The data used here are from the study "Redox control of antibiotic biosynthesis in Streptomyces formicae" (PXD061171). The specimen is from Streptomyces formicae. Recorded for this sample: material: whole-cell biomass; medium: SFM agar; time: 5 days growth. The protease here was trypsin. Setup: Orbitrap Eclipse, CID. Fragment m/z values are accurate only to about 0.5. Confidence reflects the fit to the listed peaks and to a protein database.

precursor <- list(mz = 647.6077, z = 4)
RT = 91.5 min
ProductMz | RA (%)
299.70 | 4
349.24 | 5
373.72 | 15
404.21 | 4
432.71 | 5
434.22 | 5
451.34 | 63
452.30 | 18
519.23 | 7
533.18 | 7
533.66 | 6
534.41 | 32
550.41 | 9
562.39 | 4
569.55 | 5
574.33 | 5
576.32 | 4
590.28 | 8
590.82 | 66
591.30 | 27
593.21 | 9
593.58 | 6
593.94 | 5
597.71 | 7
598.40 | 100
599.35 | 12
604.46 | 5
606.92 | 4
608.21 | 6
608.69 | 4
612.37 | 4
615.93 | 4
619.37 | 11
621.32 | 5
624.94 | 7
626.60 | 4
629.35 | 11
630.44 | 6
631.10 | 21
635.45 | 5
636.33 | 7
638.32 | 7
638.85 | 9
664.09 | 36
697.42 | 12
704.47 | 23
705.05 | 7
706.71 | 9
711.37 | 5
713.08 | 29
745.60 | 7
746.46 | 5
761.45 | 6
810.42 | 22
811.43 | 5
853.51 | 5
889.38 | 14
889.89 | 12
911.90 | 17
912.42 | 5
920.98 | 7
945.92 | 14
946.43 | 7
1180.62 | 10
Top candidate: (tmtpro)-FPVSM(ox)GQLPENADALVFK(tmtpro)
Confidence in the match: 99%
Other candidates: -
Modifications: a TMTpro tag on the N-terminus, oxidation on M5 and a TMTpro tag on K18
Chemical formula: C106[13C]14H189N23[15N]4O33S
Calculated monoisotopic mass: 2586.4013 Da
Intensity explained: 47%
Bond coverage: 6 of 17
Species: Streptomyces formicae
Annotation:
* 299.70 = y2^2
* 349.24 = y3^2
* 451.34 = y1
* 534.41 = y7^2 or b7^2
* 590.82 = b8^2
* 598.40 = y2
* 599.35 = y2 isotope
* 697.42 = y3
* 704.47 = y10^2
* 810.42 = y4
* 811.43 = y4 isotope
* 853.51 = y13^2
* 889.38 = b14^2
* 945.92 = b15^2
* 1180.62 = b8